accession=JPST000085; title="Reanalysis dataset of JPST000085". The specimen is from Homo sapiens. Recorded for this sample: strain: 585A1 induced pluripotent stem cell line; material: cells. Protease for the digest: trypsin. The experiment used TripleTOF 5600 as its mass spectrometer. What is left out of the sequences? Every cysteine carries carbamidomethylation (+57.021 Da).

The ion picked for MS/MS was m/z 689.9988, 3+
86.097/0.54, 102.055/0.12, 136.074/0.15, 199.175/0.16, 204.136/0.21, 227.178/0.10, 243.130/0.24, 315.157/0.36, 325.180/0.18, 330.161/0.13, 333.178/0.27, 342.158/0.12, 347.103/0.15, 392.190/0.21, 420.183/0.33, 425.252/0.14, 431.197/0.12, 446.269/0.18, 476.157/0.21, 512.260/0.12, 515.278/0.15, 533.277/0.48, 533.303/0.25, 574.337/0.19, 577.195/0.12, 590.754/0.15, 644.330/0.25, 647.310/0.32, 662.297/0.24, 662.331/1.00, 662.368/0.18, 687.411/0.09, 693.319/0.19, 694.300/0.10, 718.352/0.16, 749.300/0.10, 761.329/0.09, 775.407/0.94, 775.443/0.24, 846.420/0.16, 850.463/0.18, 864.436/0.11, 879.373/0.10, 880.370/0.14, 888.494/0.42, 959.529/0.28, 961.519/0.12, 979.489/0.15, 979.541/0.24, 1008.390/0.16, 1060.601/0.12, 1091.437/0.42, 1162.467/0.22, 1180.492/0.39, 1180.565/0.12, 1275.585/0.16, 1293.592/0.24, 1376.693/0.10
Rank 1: GAGAYICGEETALIESIEGK
Est. probability: 99%
Other candidates: none close
Theoretical neutral mass: 2066.9830 Da; Intensity explained: 58%; Bonds covered: 12 of 19; Protein match: NADH dehydrogenase [ubiquinone] flavoprotein 1, mitochondrial (NDUFV1, P49821); Protein's organism: Homo sapiens; Measured neutral mass: 2066.975 Da; Residues whose order the peaks leave open: G1-Y5, C7-E9, G19-K20
Interpreted peaks: 662.331 [y(6)]; 775.407 [y(7)]; 86.097 [immonium L/I]; 533.277 [b(6)]; 1091.437 [b(11)-H2O]; 888.494 [y(8)]; 1180.492 [b(12)]; 420.183 [b(5)]; 959.529 [y(9)]; 333.178 [y(3)]; 533.303 [y(5)]; 644.330 [y(6)-H2O]; 1293.592 [b(13)]; 1162.467 [b(12)-H2O]; 204.136 [y(2)]; 446.269 [y(4)]; 1275.585 [b(13)-H2O]; 1008.390 [b(10)]; 515.278 [y(5)-H2O]; 136.074 [immonium Y]; 347.103 [int CGE]; 1060.601 [y(10)]; 102.055 [immonium E]; 227.178 [int LI]; 879.373 [b(9)]